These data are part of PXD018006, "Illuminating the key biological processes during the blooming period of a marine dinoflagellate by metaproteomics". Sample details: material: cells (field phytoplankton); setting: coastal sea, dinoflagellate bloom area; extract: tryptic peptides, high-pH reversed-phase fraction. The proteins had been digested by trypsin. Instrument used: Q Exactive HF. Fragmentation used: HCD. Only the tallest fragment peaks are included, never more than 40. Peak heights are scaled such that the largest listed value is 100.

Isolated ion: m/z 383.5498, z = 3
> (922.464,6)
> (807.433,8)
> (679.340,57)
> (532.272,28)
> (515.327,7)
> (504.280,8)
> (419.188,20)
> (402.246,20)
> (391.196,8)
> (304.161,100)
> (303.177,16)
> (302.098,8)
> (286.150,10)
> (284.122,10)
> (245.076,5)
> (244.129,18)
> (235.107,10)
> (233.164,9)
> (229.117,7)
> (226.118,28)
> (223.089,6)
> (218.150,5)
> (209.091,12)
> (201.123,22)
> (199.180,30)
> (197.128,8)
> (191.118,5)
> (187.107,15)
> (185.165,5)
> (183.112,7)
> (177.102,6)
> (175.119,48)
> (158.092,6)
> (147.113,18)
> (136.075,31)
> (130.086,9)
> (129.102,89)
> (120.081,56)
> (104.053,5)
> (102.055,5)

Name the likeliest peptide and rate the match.
1) LLDKFIDER: very strong

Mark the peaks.
ion	m/z
y2	304.16
y5	679.34
F immonium	120.08
y1	175.12
a2	199.18
y4	532.27
int(LD-CO)	201.12
y3	419.19
int(DK)	244.13
y2-H2O	286.15
int(LDKF)	504.28
int(DKF)	391.20
y6	807.43
int(LD)	229.12
y7	922.46
y1-NH3	158.09
E immonium	102.06
int(DE)	245.08